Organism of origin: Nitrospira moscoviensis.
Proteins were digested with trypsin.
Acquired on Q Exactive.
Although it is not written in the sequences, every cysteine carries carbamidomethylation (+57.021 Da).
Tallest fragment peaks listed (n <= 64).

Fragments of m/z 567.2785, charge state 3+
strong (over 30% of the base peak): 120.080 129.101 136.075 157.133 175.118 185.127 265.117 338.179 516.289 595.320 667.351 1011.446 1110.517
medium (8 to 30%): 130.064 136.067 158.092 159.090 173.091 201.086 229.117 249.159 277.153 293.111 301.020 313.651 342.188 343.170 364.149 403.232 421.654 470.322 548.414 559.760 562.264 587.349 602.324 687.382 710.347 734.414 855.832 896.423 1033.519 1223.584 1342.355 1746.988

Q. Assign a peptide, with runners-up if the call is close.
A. IAEYLVDWDKEYR
P(correct): 0.99

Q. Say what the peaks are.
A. y1 = 175.118 | y2 = 338.179 | y4 = 595.320 | y5 = 710.347 | y6 = 896.423 | y7 = 1011.446 | y8 = 1110.517 | y9 = 1223.584 | b2 = 185.127 | y1-NH3 = 158.092 | a2 = 157.133 | internal AE-CO = 173.091 | internal AE = 201.086 | internal YL-CO = 249.159 | internal EY-CO = 265.117 | internal YL = 277.153 | internal EY = 293.111 | internal AEY = 364.149 | imm Y = 136.075 | imm W = 159.090

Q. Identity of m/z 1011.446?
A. At m/z 1011.446: y7, corresponding to the last 7 residues (DWDKEYR), charge 1+.

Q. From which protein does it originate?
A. tRNA pseudouridine synthase B (truB, A0A0K2GIZ8), residues 75 to 87.